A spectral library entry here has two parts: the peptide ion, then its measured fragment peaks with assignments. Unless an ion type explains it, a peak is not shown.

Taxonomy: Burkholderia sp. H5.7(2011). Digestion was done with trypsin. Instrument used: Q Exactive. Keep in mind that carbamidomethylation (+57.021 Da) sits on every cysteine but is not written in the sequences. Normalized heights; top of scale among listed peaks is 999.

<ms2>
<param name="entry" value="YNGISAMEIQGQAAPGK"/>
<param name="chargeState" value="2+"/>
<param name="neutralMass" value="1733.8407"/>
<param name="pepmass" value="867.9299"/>
<mz>301.186 335.135 136.076 278.115 372.225 628.345 1287.625 403.198 204.135 998.519 443.261 317.125 147.113</mz>
<intensity>999 703 377 346 244 193 187 101 93 83 80 65 64</intensity>
<ann>"y3" "b3" "Imm-Y" "b2" "y4" "y7" "y13" "int. ISAM" "y2" "y10" "y5" "b3-18" "y1"</ann>
</ms2>
Assignment confidence: high

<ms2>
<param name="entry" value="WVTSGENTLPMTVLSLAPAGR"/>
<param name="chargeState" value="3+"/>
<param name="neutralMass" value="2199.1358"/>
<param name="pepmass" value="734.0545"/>
<mz>671.386 400.230 784.472 471.267 584.355 312.138 1212.682 988.475 169.098 258.162 970.469 201.123 971.441 330.149 175.119 173.129 984.572 883.531 383.205 1299.599 286.155 159.092 875.393 282.182 1194.665</mz>
<intensity>999 849 780 619 503 481 360 306 266 261 227 201 200 195 190 179 178 175 154 151 147 144 142 116 112</intensity>
<ann>"y7" "y4" "y8" "y5" "y6" "int. PMT-18" "y12" "b9" "int. AP" "a2" "b9-18" "int. VT" "b9-17" "int. PMT" "y1" "int. VT-28" "y10" "y9" "y4-17" "b12-18" "b2" "Imm-W" "b8" "int. LAP" "y12-18"</ann>
</ms2>
Assignment confidence: high

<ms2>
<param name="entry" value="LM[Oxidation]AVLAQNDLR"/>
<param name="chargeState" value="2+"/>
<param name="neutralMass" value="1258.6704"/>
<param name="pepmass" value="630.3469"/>
<mz>999.557 829.452 716.369 332.163 261.127 288.203 928.518 175.119 403.234 318.147 197.128 431.230</mz>
<intensity>999 989 571 521 457 406 395 336 167 126 123 105</intensity>
<ann>"y9" "y7" "y6" "b3" "b2" "y2" "y8" "y1" "y3" "int. M[Oxidation]AV" "b2-64" "b4"</ann>
</ms2>
Assignment confidence: high

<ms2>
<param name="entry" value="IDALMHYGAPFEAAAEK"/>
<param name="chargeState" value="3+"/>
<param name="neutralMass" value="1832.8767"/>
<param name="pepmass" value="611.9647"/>
<mz>229.118 990.491 862.430 129.102 201.123 489.263 972.454 1153.539 803.377 645.808 765.382 860.898 431.716 147.113 136.075 418.229 618.305 300.155 374.169 258.143 347.191 130.085 185.128 187.071</mz>
<intensity>999 887 837 663 657 595 591 591 560 557 527 520 514 495 260 258 235 227 191 172 172 150 139 131</intensity>
<ann>"b2" "y10" "y8" "y1-18" "a2" "y5" "b9" "y11" "y15^2" "y12^2" "y7" "y16^2" "y8^2" "y1" "Imm-Y" "y4" "y6" "b3" "int. PFE" "y2-18" "y3" "y1-17" "int. AL" "int. DA"</ann>
</ms2>
Assignment confidence: high